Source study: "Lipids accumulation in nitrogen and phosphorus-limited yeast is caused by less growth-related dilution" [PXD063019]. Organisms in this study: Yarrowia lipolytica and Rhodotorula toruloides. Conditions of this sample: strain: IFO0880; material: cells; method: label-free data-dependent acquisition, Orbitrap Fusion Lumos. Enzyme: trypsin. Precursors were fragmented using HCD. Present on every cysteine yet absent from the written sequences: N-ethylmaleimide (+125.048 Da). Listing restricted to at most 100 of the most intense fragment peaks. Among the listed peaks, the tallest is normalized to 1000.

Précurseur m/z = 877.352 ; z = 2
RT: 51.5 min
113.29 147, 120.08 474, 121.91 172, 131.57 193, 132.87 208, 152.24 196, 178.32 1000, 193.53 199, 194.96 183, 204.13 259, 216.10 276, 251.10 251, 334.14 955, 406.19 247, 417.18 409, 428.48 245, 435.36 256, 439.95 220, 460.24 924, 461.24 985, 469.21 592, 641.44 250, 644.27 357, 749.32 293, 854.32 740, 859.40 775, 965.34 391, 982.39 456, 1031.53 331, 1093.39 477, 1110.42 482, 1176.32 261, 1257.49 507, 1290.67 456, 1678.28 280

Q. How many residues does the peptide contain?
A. Peptide length = 15 residues.

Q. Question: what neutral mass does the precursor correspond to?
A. Result 1752.689 Da; calc: (m/z − 1.00728) × 2.

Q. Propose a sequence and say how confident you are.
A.
1. FADYFQQGDM[Oxidation]ESN[Deamidated]GK	highly likely

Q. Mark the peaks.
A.
F immonium	120.08
y_2	204.13
b_3	334.14
y_4	406.19
b_5	644.27
y_8	854.32
y_9-NH3	965.34
y_9	982.39
y_10-NH3	1093.39
y_10	1110.42
y_11	1257.49

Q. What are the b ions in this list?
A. b3 and b5.

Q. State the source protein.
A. Glucose-6-phosphate isomerase (FGENESH: predicted gene_10.249, A0A0K3CQR7, Rhodotorula toruloides), residues 372 to 386 (shared; other genes: 3).

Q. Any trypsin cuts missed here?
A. No missed cleavages.

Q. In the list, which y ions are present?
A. y2, y4, y8, y9, y10 and y11.